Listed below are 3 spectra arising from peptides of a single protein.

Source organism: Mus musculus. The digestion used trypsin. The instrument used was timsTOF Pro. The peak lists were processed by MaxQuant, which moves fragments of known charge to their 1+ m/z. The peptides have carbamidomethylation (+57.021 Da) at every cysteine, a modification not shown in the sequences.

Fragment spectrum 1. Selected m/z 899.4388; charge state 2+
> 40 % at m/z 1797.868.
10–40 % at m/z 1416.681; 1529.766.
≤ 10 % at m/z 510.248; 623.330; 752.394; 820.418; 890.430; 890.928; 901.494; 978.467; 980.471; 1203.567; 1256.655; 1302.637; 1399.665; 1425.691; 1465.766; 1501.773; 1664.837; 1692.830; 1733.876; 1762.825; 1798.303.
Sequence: WSVHIAM[Oxidation]HPQVNIYS [confident, 99%]
What each peak is: 1797.87 precursor | 1529.77 b13 | 1416.68 b12 | 1692.83 b14 | 890.93 precursor-NH3++ | 1664.84 a14 | 1302.64 b11 | 623.33 b5 | 820.42 y7 | 978.47 b8 | 1501.77 a13 | 1425.69 y12 | 1465.77 b13-CH4SO | 890.43 precursor-H2O++ | 1203.57 b10 | 510.25 b4 | 1399.67 b12-NH3

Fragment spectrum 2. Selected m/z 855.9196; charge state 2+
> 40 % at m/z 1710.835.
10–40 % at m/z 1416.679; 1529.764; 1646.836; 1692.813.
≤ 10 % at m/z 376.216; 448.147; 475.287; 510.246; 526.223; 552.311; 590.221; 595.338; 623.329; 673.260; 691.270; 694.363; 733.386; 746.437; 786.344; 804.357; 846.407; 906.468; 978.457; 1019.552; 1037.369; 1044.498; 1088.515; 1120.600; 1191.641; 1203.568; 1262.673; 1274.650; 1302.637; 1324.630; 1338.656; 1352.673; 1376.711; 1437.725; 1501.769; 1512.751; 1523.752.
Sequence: WSVHIAM[Oxidation]HPQVNIY [confident, 99%]
What each peak is: 1710.84 precursor | 1529.76 b13 | 1416.68 b12 | 1302.64 b11 | 733.39 y6 | 1203.57 b10 | 623.33 b5 | 978.46 b8 | 1501.77 a13 | 1274.65 a11 | 1352.67 b12-CH4SO | 1338.66 y11 | 1437.73 y12 | 1088.52 y9 | 510.25 b4 | 552.31 internal-PQVNI | 694.36 b6
Another precursor seems to contribute: ADM[Oxidation]GGAATICSAIVSAAK, 2+, precursor 855.41. Ions: 376.22 y4 | 448.15 b5 | 475.29 y5 | 590.22 b7 | 691.27 b8 | 746.44 y8 | 804.36 b9 | 906.47 y9 | 1019.55 y10 | 1120.60 y11 | 1191.64 y12 | 1262.67 y13 | 1376.71 y15 | 1523.75 y16

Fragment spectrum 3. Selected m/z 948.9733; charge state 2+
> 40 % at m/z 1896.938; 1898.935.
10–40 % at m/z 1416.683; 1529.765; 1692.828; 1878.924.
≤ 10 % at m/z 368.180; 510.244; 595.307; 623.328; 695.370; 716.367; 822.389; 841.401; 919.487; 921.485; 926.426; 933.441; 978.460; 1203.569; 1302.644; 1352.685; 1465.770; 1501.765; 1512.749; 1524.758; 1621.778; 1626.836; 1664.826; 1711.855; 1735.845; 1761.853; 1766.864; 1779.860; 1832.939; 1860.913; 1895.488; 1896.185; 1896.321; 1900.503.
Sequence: WSVHIAM[Oxidation]HPQVNIYSV [confident, 99%]
What each peak is: 1896.94 precursor | 1529.77 b13 | 1692.83 b14 | 1416.68 b12 | 1779.86 b15 | 1761.85 b15-H2O | 978.46 b8 | 1501.77 a13 | 623.33 b5 | 919.49 y8 | 1664.83 a14 | 1203.57 b10 | 1302.64 b11 | 510.24 b4 | 1524.76 y13 | 1465.77 b13-CH4SO | 841.40 b7 | 595.31 y5 | 1352.69 b12-CH4SO | 1512.75 b13-NH3 | 368.18 y3

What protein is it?
Fascin (Fscn1, Q61553).

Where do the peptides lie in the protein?
WSVHIAMHPQVNIY (132-145), WSVHIAMHPQVNIYS (132-146), WSVHIAMHPQVNIYSV (132-147).

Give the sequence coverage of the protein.
3% coverage, from 16 of 493 residues.